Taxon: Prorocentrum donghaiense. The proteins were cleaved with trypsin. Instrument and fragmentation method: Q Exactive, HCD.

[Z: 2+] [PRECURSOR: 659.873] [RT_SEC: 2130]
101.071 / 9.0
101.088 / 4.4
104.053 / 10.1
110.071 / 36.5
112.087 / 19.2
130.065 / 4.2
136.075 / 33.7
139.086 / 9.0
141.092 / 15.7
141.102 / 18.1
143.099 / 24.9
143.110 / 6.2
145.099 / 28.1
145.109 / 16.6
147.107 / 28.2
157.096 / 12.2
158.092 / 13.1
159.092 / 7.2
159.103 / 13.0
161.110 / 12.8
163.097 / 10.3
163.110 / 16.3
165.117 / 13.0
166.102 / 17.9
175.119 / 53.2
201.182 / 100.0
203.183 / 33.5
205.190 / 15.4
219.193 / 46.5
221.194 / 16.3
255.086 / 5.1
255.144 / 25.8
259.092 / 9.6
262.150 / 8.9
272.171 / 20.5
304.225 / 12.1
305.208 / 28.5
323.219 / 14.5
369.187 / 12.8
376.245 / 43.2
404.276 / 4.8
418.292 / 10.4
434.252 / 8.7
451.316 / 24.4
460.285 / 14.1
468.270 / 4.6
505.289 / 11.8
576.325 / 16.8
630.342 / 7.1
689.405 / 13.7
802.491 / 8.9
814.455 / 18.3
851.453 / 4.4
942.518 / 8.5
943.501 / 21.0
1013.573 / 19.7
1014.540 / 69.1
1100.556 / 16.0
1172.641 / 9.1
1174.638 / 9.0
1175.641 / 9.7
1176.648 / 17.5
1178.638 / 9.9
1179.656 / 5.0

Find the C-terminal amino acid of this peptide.
Arginine, symbol R.

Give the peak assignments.
175.119: y1, 376.245: b1, 305.208: intact tag, 255.144: y2-NH3, 943.501: y8, 272.171: y2, 112.087: Imm-R-NH3, 814.455: y7, 576.325: b3, 689.405: b4, 158.092: y1-NH3, 369.187: y3-NH3, 505.289: b2, 104.053: Imm-M, 802.491: b5, 630.342: y5

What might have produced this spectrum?
[iTRAQ8plex]-AEAILMNPR
Est. probability: 0.99
Other contenders: none in contention

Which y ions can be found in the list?
y1, y2, y5, y7 and y8.

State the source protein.
Clathrin heavy chain (PCOR1329_LOCUS42518, A0ABN9TVQ9, Prorocentrum cordatum), residues 68 to 76.

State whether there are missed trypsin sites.
None present.